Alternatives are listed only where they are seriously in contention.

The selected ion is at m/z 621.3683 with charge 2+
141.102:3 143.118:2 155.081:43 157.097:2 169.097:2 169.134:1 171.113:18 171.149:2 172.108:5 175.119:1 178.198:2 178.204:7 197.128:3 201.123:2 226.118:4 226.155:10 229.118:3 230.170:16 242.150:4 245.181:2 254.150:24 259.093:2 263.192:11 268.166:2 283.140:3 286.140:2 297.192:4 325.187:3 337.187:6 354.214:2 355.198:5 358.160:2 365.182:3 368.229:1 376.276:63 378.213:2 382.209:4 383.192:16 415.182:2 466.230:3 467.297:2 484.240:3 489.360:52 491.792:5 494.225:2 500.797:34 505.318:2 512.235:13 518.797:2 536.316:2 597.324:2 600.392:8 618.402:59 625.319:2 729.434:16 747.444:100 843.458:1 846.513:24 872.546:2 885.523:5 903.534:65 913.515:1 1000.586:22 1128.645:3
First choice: IGAPGVEEIK[TMT6plex]
How sure: very strong
Alternatives: n/a
PTMs: a TMT 6/10/11-plex tag on K10 | Elemental formula: C53[13C]4H97N12[15N]O17 | Precursor mass error: -0.8 ppm | Backbone bonds with an ion: 9 of 9 | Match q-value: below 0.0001 | Source protein: Serine/threonine-protein kinase 38 (Stk38, Q91VJ4) | Location: 368-377 | Observed mass: 1240.722 Da
Assigned peaks:
141.102 3 int. AP-28
143.118 2 a(2)
155.081 43 int. PG
157.097 2 int. GV
169.097 2 int. AP
169.134 1 none
171.113 18 b(2)
171.149 2 none
172.108 5 none
175.119 1 none
178.198 2 none
178.204 7 none
197.128 3 none
201.123 2 int. VE-28
226.118 4 int. GAP
226.155 10 none
229.118 3 int. VE
230.170 16 whole tag
242.150 4 b(3)
245.181 2 none
254.150 24 int. PGV
259.093 2 int. EE
263.192 11 none
268.166 2 none
283.140 3 int. GAPG
286.140 2 int. GVE
297.192 4 none
325.187 3 int. APGV
337.187 6 none
354.214 2 none
355.198 5 none
358.160 2 int. VEE
365.182 3 none
368.229 1 none
376.276 63 y(1)
378.213 2 b(5)-18
382.209 4 none
383.192 16 int. PGVE
415.182 2 int. GVEE
466.230 3 none
467.297 2 none
484.240 3 none
489.360 52 y(2)
491.792 5 y(7)-18^2
494.225 2 none
500.797 34 y(7)^2
505.318 2 none
512.235 13 int. PGVEE
518.797 2 none
536.316 2 y(8)^2
597.324 2 none
600.392 8 y(3)-18
618.402 59 y(3)
625.319 2 int. PGVEEI
729.434 16 y(4)-18
747.444 100 y(4)
843.458 1 none
846.513 24 y(5)
872.546 2 none
885.523 5 y(6)-18
903.534 65 y(6)
913.515 1 none
1000.586 22 y(7)
1128.645 3 y(9)

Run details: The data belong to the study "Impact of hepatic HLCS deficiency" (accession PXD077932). Organism: Mus musculus. Sample details: run type: fraction series; material: liver; genotype: Hlcs floxed; time: 24 h fasted; tmt mix: eGFP-injected control and iCre-injected Hlcs liver knockout; fraction: 24. Digestion enzyme: trypsin. Instrument and fragmentation method: Orbitrap Fusion Lumos, HCD.